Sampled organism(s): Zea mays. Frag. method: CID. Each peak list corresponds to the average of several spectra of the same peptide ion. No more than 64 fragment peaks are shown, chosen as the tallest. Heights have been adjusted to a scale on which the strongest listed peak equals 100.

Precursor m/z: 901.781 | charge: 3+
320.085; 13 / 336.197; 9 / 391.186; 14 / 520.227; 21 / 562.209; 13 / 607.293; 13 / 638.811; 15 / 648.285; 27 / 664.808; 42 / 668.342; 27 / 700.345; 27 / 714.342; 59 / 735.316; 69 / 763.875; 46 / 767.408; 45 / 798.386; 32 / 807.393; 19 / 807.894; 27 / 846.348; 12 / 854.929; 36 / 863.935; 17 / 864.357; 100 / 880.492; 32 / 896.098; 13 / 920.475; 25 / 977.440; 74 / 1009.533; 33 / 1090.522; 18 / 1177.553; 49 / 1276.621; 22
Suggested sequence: HVVFGQVLEGM(ox)DVVSLIESQETDR
Certainty: secure, 99%
Modifications: oxidation on M11; Chemical formula: C116H187N31O41S; Calculated mass: 2702.3221 Da; Matched intensity: 96%; Order taken from the database: H1-V3, F4-Q6, G10-M11, T22-R24
Peak assignments:
internal GM(ox)D: 320.085
b3+: 336.197
y3+: 391.186
y4+: 520.227
b11++: 607.293
y11++: 638.811
y5+: 648.285
b12++: 664.808
b6+: 668.342
b13++: 714.342
y6+: 735.316
b14++: 763.875
b7+: 767.408
b15-H2O++: 798.386
b15++: 807.393
b15++ M+1: 807.894
y7-H2O+: 846.348
b16-H2O++: 854.929
b16++: 863.935
y7+: 864.357
b8+: 880.492
prec-NH3+++: 896.098
b17++: 920.475
y8+: 977.440
b9+: 1009.533
y9+: 1090.522
y10+: 1177.553
y11+: 1276.621